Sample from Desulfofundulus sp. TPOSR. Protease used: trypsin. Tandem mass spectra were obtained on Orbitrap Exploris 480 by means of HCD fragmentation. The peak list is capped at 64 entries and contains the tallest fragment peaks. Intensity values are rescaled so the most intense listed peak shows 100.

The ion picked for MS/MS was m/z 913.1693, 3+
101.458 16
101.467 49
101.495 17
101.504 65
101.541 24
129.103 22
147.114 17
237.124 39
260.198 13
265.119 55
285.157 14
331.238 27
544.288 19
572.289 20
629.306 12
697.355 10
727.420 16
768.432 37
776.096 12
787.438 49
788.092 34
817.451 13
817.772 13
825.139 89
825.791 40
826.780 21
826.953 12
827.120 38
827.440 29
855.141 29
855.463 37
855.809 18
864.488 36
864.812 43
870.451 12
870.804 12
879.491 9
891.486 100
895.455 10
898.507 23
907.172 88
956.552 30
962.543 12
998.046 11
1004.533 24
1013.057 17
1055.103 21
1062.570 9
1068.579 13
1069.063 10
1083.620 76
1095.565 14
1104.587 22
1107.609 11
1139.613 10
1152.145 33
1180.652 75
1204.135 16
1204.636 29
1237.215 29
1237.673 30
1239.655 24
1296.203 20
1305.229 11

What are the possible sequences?
TYIGHGGKEIVERVLEPEKAAEAIK [near certain, 99%]

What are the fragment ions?
147.114 y_1 | 260.198 y_2 | 331.238 y_3 | 956.552 y_9 | 727.420 y_13++ | 962.543 y_17++ | 1055.103 y_19++ | 1083.620 y_20++ | 1152.145 y_21++ | 1180.652 y_22++ | 787.438 y_22+++ | 1237.215 y_23++ | 825.139 y_23+++ | 879.491 y_24+++ | 265.119 b_2 | 572.289 b_5 | 629.306 b_6 | 826.953 b_15++ | 891.486 b_16++ | 1004.533 b_18++ | 1068.579 b_19++ | 1139.613 b_21++ | 1204.135 b_22++ | 1239.655 b_23++ | 1296.203 b_24++ | 129.103 y_1-H2O | 237.124 a_2 | 544.288 a_5 | 907.172 p-H2O+++ | 1204.636 b_22++ iso1